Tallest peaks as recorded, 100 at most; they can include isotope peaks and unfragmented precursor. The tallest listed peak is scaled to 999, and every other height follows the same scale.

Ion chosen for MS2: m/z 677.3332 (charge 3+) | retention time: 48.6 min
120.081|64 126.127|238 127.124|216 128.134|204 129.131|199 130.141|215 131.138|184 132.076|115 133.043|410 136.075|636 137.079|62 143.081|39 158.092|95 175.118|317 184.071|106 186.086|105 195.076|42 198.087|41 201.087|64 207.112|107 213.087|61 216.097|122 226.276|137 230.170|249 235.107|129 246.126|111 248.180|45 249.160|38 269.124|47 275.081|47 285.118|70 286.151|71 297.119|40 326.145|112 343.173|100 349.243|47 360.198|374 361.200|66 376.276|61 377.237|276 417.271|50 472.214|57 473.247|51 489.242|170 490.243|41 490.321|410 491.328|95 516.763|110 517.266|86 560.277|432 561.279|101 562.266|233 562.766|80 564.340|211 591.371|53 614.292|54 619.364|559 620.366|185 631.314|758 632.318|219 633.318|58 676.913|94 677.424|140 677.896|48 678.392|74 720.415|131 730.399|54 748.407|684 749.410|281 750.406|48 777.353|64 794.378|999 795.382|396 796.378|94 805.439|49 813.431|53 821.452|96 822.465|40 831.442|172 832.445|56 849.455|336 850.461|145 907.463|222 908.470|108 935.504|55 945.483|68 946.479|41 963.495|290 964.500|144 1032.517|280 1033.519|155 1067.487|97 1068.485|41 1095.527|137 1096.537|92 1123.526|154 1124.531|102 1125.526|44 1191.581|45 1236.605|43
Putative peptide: (+229.16)-FLEETNC(+57.02)LYAAEGQR
How sure: secure, 99%
Modified residues: a TMT 6/10/11-plex tag on the N-terminus and carbamidomethylation on C7
Molecular formula: C85[13C]4H137N22[15N]O29S
Theoretical neutral mass: 2028.9778 Da
Share of listed intensity explained: 82%
Bond coverage: 13 of 14
Organism: Homo sapiens
Order taken from the database: G13-Q14
Assignments:
120.081 → imm. F
126.127 → reporter
127.124 → reporter
128.134 → reporter
129.131 → reporter
130.141 → reporter
131.138 → reporter
133.043 → imm. C(cam)
136.075 → imm. Y
137.079 → imm. Y 13C
143.081 → internal AA
158.092 → y1-NH3+
175.118 → y1+
186.086 → internal GQ
198.087 → internal TN-H2O
201.087 → internal AE
207.112 → internal YA-CO
216.097 → internal TN
230.170 → tag ion
235.107 → internal YA
275.081 → internal NC(+57.02)
286.151 → y2-NH3+
343.173 → y3-NH3+
349.243 → a1+
360.198 → y3+
361.200 → y3+ 13C
377.237 → b1+
472.214 → y4-NH3+
489.242 → y4+
490.243 → y4+ 13C
490.321 → b2+
491.328 → b2+ 13C
560.277 → y5+
561.279 → y5+ 13C
591.371 → a3+
614.292 → y6-NH3+
619.364 → b3+
620.366 → b3+ 13C
631.314 → y6+
632.318 → y6+ 13C
633.318 → y6+ 13C2
720.415 → a4+
730.399 → b4-H2O+
748.407 → b4+
749.410 → b4+ 13C
777.353 → y7-NH3+
794.378 → y7+
795.382 → y7+ 13C
796.378 → y7+ 13C2
831.442 → b5-H2O+
832.445 → b5-H2O+ 13C
849.455 → b5+
850.461 → b5+ 13C
907.463 → y8+
908.470 → y8+ 13C
935.504 → a6+
945.483 → b6-H2O+
946.479 → b6-H2O+ 13C
963.495 → b6+
964.500 → b6+ 13C
1067.487 → y9+
1068.485 → y9+ 13C
1095.527 → a7+
1096.537 → a7+ 13C
1123.526 → b7+
1124.531 → b7+ 13C
1125.526 → b7+ 13C2
1236.605 → b8+

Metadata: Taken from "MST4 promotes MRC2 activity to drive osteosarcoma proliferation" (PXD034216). Sample species: Homo sapiens. Experimental condition: strain: SaOS-2; material: osteosarcoma cells; tmt mix: MST4 overexpression and empty vector control, three replicates each. Protease for the digest: trypsin. Instrument: Orbitrap Fusion; fragmentation: HCD.